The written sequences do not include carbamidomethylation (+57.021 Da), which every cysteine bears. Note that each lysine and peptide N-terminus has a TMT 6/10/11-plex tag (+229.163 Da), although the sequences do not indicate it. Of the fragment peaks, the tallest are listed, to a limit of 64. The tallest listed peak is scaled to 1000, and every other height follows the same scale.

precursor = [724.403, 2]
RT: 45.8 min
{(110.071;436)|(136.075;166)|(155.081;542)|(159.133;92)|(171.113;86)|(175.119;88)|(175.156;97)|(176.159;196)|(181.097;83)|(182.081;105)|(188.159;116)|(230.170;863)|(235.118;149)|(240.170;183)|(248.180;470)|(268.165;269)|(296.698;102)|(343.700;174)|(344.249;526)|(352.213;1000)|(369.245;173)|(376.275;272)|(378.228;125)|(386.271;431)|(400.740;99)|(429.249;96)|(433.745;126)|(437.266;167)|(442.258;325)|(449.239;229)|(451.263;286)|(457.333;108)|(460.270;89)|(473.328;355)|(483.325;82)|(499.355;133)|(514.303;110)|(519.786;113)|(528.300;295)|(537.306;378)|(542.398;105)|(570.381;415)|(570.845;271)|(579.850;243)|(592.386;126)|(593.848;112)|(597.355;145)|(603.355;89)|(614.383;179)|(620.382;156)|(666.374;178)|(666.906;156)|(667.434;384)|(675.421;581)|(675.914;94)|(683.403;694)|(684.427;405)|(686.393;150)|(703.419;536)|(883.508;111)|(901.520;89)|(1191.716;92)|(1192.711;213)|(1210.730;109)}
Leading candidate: LRDS(+79.97)PPPK (confidence 0.90)
Calculated mass: 1446.8002 Da | Explained intensity: 26% | Cleavages seen: 6 of 7 | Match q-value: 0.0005 | Protein: Serine/threonine-protein kinase PAK 6 (PAK6, Q9NQU5) | Residues: 613-620 | Stretches of unproven order: L1-R2
Peak annotations: 230.170 = intact tag, 683.403 = b4-H3PO4+, 675.421 = parent-H3PO4++, 570.381 = y3+, 667.434 = y4+, 473.328 = y2+, 376.275 = y1+, 614.383 = b3+, 597.355 = b3-NH3+, 499.355 = b2+

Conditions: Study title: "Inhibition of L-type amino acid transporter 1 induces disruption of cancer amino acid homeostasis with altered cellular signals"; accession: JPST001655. The biological material was derived from Homo sapiens. Conditions of this sample: material: biliary tract cancer cells; strain: KKU-213; time: 30 min; extract: Fe(III)-IMAC phosphopeptide enrichment. The digestion used trypsin. The mass spectrometer was Q Exactive.